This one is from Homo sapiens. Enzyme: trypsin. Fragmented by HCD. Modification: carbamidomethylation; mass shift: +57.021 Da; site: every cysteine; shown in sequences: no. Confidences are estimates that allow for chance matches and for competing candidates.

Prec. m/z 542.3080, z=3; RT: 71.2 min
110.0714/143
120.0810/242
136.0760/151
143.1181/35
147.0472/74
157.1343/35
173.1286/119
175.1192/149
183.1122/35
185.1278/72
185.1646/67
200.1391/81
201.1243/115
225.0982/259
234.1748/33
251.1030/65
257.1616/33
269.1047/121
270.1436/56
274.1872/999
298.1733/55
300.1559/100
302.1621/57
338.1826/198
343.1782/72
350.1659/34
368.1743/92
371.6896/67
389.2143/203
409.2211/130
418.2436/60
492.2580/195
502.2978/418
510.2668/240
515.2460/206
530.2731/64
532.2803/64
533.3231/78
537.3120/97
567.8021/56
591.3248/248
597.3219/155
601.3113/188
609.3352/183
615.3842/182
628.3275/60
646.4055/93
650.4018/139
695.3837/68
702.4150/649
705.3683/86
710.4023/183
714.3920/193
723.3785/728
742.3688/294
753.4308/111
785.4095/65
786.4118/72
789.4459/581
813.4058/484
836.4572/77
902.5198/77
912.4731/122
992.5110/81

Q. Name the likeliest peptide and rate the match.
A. SHLATVNLSSLLDVR 0.99

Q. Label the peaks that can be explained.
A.
  110.0714 imm H
  157.1343 int(LA-28)
  173.1286 int(TV-28)
  175.1192 y1
  183.1122 int(TV-18)
  185.1278 int(LA)
  201.1243 int(TV)
  225.0982 b2
  257.1616 y2-17
  274.1872 y2
  338.1826 b3
  389.2143 y3
  409.2211 b4
  492.2580 b5-18
  502.2978 y4
  510.2668 b5
  591.3248 b6-18
  609.3352 b6
  615.3842 y5
  695.3837 a7
  702.4150 y6
  705.3683 b7-18
  723.3785 b7
  789.4459 y7
  836.4572 b8
  992.5110 b10-18